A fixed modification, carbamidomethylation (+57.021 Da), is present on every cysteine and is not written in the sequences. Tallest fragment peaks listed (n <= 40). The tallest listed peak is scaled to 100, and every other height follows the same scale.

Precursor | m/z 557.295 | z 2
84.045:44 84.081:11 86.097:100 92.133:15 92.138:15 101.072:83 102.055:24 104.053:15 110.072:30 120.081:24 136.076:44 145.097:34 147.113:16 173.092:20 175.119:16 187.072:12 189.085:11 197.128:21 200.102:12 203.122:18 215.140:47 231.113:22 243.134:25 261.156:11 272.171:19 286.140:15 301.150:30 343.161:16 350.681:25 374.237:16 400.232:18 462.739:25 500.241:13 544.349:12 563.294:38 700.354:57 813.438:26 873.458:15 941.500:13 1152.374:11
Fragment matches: [(84.045, "imm(Q-NH3)"), (86.097, "imm(L/I)"), (101.072, "imm(Q)"), (110.072, "imm(H)"), (136.076, "imm(Y)"), (145.097, "a2"), (173.092, "b2"), (175.119, "y1"), (200.102, "internal AQ"), (272.171, "y2"), (301.150, "b3"), (350.681, "y5++"), (400.232, "y3"), (462.739, "y7-NH3++"), (563.294, "y4"), (700.354, "y5"), (813.438, "y6"), (941.500, "y7")]
Match: TAQIHYQPR
How sure: 99%
Formula: C49H76N16O14
Calculated monoisotopic mass: 1112.5727 Da
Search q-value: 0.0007
Order not shown by the fragments: T1-A2

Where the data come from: Proteolytic enzyme: trypsin. Fragmentation method: HCD.